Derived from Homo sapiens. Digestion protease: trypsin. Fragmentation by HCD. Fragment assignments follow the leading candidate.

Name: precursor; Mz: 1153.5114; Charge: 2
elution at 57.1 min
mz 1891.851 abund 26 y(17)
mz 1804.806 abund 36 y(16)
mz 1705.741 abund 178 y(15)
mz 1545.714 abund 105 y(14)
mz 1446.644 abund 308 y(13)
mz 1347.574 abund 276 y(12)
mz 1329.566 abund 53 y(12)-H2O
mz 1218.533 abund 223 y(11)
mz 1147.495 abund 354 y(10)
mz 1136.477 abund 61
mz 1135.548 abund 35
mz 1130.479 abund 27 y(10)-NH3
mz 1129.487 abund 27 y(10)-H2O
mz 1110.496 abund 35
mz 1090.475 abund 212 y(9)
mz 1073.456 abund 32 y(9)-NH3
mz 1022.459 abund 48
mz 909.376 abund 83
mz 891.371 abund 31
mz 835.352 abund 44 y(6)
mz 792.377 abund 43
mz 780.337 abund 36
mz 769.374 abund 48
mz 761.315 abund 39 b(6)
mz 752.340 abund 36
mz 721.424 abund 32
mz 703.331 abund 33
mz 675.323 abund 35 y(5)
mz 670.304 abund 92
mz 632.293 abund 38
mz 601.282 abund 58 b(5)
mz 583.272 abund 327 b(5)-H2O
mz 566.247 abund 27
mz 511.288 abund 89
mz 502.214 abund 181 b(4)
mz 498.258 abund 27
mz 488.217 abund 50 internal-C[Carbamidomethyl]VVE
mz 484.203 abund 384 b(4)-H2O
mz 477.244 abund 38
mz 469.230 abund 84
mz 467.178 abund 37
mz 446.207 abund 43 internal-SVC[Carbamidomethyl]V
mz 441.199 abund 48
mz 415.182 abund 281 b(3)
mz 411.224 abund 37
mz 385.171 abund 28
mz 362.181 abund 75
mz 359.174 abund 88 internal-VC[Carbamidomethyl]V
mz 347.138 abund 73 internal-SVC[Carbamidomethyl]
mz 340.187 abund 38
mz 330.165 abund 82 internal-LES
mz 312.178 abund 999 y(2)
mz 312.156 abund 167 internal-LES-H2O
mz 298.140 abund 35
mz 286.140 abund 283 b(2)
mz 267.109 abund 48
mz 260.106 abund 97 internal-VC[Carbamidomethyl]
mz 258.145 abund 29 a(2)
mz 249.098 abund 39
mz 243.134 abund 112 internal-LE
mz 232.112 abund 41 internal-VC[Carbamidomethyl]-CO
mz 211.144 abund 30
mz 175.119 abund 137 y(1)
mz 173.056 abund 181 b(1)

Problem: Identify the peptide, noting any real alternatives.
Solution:
  [Carbamyl]-ELESVC[Carbamidomethyl]VVEAGPGTC[Carbamidomethyl]TFDHR (very strong, 99%)

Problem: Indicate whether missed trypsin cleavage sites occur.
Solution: No, none.

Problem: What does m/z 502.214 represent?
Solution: m/z 502.214 is b(4): the first 4 residues (ELES), charge 1+.

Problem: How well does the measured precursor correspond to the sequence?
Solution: Against the calculated m/z of 1153.5124, the error is -0.9 ppm.

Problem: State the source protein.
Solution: 2',5'-phosphodiesterase 12 (PDE12, Q6L8Q7), residues 263 to 282.